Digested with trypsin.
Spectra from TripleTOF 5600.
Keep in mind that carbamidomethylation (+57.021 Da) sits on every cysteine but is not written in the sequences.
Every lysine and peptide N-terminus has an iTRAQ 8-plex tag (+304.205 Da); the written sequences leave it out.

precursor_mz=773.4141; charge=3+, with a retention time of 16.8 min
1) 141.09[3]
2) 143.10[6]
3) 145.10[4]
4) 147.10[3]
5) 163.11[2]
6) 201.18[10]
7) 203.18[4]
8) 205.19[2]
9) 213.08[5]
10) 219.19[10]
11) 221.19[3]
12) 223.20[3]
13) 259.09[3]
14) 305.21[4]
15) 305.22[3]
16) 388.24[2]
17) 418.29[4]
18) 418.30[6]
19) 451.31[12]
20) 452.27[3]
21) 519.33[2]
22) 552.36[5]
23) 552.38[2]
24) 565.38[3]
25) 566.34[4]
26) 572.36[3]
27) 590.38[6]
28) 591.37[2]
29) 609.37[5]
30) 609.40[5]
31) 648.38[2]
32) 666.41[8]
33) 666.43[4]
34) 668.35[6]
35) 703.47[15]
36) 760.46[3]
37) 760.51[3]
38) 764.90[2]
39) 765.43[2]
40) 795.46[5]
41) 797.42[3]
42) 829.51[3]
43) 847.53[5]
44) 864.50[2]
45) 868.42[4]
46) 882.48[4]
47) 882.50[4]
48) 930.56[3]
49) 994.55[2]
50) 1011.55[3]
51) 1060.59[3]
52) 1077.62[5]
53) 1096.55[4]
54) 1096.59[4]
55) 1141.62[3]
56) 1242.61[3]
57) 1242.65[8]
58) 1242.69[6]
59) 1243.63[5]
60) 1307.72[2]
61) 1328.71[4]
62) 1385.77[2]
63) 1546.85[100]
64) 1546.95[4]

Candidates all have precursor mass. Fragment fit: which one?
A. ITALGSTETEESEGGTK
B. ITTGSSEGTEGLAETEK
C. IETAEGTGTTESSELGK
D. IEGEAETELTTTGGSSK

Best fit: A
The number of matched b and y ions is 12 for A, 2 for B, 3 for C and 3 for D.

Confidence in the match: 0.99
Identified fragments: y1 (451.31), y2 (552.36), y3 (609.40), y3²⁺ (305.21), y4 (666.41), y5 (795.46), y6 (882.48), y7 (1011.55), b1 (418.30), b3 (590.38), b4 (703.47), b5 (760.51), b6 (847.53), b8 (1077.62), b10 (1307.72), y3-H2O (591.37), y6-H2O (864.50), b6-H2O (829.51), b7-H2O (930.56)